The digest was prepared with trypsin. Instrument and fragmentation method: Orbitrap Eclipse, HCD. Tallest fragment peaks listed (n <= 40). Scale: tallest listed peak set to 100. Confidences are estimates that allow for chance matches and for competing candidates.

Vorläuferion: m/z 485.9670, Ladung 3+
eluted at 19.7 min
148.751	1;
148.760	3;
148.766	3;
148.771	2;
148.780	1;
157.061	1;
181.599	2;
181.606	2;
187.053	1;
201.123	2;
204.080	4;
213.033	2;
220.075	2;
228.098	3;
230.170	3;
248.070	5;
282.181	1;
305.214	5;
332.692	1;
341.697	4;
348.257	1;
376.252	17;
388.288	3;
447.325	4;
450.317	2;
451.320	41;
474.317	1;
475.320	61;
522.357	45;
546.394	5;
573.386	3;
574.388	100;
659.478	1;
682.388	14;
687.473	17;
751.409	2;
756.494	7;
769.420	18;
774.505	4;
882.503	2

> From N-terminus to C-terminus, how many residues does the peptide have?
8 amino acid residues.

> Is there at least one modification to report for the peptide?
Yes, the peptide carries a TMTpro tag on the N-terminus, carbamidomethylation on C6 and a TMTpro tag on K8.

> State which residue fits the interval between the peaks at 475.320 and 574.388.
Observed difference: 99.068. Matching residue: valine (V). Residue mass: 99.068.

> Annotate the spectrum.
internal-IS: 201.123
internal-SC(cam)-CO: 220.075
internal-SC(cam): 248.070
intact tag: 305.214
y3++: 341.697
a1: 348.257
b1: 376.252
a2: 447.325
y1: 451.320
b2: 475.320
y2: 522.357
a3: 546.394
b3: 574.388
a4: 659.478
y3: 682.388
b4: 687.473
y4-H2O: 751.409
b5-H2O: 756.494
y4: 769.420
b5: 774.505
y5: 882.503

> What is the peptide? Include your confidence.
1. (tmtpro)-AVVISC(cam)AK(tmtpro) - 0.99

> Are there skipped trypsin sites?
None were missed.